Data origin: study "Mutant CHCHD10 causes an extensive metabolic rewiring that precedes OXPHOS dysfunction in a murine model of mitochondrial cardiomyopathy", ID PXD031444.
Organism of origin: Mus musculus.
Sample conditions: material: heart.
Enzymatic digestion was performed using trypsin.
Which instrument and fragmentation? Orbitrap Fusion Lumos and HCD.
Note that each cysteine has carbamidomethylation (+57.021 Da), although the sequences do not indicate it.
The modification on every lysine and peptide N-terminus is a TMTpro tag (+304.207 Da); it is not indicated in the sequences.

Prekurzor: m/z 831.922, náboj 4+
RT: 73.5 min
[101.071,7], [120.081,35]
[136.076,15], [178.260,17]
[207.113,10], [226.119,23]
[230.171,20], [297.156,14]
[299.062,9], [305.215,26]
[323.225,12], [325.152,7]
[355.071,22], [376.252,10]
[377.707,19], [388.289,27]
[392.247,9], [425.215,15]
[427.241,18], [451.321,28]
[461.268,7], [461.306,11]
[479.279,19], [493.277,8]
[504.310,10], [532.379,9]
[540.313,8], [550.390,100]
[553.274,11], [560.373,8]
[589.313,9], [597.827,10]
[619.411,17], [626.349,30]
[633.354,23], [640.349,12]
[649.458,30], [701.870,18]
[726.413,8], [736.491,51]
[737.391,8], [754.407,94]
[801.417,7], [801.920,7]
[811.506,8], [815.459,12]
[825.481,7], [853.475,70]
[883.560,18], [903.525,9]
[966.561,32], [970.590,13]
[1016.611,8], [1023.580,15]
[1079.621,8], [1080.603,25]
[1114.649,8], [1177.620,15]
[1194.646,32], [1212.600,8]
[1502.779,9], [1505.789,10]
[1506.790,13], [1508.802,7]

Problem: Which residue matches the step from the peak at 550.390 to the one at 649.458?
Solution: Difference 99.068, in line with valine (V) (residue mass 99.068).

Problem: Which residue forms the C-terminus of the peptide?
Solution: Valine, written V.

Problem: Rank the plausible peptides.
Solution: SSFQVLNNPQAQQGCSCGSSFSVKV (0.99)

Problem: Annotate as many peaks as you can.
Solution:
101.07	Q immonium
120.08	F immonium
226.12	internal-PQ
297.16	internal-PQA
305.22	intact tag
392.25	b1+
425.22	internal-PQAQ
461.27	b2-H2O+
479.28	b2+
532.38	y2-H2O+
550.39	y2+
553.27	internal-PQAQQ
619.41	internal-SVK
626.35	b3+
649.46	y3+
726.41	a4+
736.49	y4+
754.41	b4+
825.48	a5+
853.48	b5+
883.56	y5+
966.56	b6+
970.59	y6+
1080.60	b7+
1114.65	y8+
1177.62	b8-NH3+
1194.65	b8+

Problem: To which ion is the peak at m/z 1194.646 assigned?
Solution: m/z 1194.646 = b8+; the first 8 residues (SSFQVLNN), charge 1+.

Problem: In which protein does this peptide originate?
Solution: Iron-sulfur cluster assembly 2 homolog, mitochondrial (Isca2, Q9DCB8), residues 130 to 154.

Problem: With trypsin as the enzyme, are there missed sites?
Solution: Yes; the enzyme missed 1, after K24.